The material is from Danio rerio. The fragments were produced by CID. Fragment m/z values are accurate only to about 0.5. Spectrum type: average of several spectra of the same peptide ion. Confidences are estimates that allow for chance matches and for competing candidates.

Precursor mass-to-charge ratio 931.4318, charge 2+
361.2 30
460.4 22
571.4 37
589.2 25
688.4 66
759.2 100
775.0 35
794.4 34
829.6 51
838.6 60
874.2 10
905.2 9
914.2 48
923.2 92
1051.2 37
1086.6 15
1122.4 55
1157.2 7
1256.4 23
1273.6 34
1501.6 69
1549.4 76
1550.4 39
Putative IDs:
- NAQPDDVAEYAVEVEGR [0.99]
Mods: none | Molecular formula: C78H120N22O31 | Monoisotopic mass: 1860.8490 Da | Bond coverage: 9 of 16 | Residues the ladder does not order: A2-Q3, P4-V7, E9-Y10, E15-R17
Fragment matches: 759.2 (y7), 1501.6 (b14), 688.4 (y6), 1122.4 (y10), 1051.2 (y9), 775.0 (y14++), 1273.6 (b12), 361.2 (y3), 589.2 (y5), 1256.4 (b12-NH3), 460.4 (y4), 1086.6 (b10-NH3), 874.2 (y16++), 905.2 (y8-NH3), 1157.2 (b11-NH3)